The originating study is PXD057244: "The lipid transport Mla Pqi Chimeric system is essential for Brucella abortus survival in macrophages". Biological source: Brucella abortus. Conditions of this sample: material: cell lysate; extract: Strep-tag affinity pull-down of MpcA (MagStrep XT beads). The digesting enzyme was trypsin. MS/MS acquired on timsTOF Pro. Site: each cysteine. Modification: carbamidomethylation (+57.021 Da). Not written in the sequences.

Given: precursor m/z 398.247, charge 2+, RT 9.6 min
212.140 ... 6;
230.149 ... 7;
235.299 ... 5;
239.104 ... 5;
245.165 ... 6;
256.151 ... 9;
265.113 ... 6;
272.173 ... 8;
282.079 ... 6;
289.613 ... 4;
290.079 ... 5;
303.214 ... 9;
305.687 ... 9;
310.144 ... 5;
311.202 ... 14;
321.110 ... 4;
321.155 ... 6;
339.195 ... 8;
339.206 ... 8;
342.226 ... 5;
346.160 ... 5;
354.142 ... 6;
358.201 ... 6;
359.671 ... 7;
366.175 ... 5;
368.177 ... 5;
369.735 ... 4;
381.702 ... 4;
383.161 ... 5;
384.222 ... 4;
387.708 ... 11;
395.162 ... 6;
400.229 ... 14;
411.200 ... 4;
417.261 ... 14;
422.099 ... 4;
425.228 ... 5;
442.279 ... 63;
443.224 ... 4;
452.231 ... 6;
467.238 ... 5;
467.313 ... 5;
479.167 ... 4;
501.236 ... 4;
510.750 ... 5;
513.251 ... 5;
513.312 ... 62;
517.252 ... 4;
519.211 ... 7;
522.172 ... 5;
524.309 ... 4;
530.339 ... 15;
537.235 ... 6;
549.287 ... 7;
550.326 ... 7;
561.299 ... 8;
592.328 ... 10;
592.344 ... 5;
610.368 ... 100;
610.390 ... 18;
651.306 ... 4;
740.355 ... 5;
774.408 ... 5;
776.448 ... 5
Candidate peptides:
  GKPAGIPR | 99%
Mods: none
Molecular formula: C35H62N12O9
Cleavages seen: 5 of 7
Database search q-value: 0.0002
Protein match: Ribonuclease R (rnr, Q578A4)
Species: Brucella abortus
Measured neutral mass: 794.479 Da
Stretches of unproven order: G5-I6, P7-R8
Assignments:
  610.368 y6
  442.279 y4
  513.312 y5
  305.687 y6(2+)
  272.173 y2
  524.309 b6
  369.735 y7(2+)